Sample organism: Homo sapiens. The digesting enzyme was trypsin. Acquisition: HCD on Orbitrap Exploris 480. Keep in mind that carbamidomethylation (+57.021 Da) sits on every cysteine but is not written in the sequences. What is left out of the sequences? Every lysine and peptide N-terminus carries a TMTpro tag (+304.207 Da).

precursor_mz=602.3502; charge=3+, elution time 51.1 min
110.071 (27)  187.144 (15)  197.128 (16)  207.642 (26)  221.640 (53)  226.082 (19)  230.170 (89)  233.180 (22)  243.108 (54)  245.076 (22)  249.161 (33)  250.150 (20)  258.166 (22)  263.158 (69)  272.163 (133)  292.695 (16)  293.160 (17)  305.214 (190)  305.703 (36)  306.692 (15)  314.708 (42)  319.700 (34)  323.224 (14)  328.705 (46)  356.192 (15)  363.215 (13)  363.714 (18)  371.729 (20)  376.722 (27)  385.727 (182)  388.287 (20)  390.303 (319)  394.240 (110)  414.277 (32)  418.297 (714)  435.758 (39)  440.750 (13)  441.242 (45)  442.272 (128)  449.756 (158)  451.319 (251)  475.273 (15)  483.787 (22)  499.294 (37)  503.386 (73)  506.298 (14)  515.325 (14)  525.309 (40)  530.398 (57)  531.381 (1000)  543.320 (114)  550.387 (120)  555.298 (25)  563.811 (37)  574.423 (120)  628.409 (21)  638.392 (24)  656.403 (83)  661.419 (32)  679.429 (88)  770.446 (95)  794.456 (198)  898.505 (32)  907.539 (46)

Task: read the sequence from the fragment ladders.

The precursor appears at m/z 602.3502 with charge 3+; its neutral mass is 1804.029 Da.

y ladder, read from the C-terminal end, beginning with water plus a proton (19.018):
y1 451.319: +432.301 = K(+304.21)
y2 550.387: +99.068 = V
y3 679.429: +129.042 = E
y4 794.456: +115.027 = D
y5 907.539: +113.083 = L/I
Subtracting the last y ion from MH+: 897.50 = residues left unassigned

b ions read from the N-terminal end; the starting point is a proton (1.007):
b1 442.272: +441.265 = H with the terminal +304.21
b2 543.320: +101.048 = T
b3 656.403: +113.083 = L/I
b4 770.446: +114.043 = N
b5 898.505: +128.059 = Q

The match is the peptide HTLNQIDEVK. Its calculated mass is 1804.034 Da. The mass differences alone cannot distinguish L from I.

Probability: 99%
Peak assignments:
110.071  imm(H)
221.640  b1^2+
243.108  int(NQ)
245.076  int(DE)
263.158  b2-H2O^2+
272.163  b2^2+
305.214  intact tag
319.700  b3-H2O^2+
328.705  b3^2+
356.192  int(LNQ)
376.722  b4-H2O^2+
385.727  b4^2+
414.277  a1
440.750  b5-H2O^2+
441.242  b5-NH3^2+
442.272  b1
449.756  b5^2+
451.319  y1
506.298  b6^2+
515.325  a2
525.309  b2-H2O
543.320  b2
550.387  y2
555.298  b7-NH3^2+
563.811  b7^2+
628.409  a3
638.392  b3-H2O
656.403  b3
661.419  y3-H2O
679.429  y3
770.446  b4
794.456  y4
898.505  b5
907.539  y5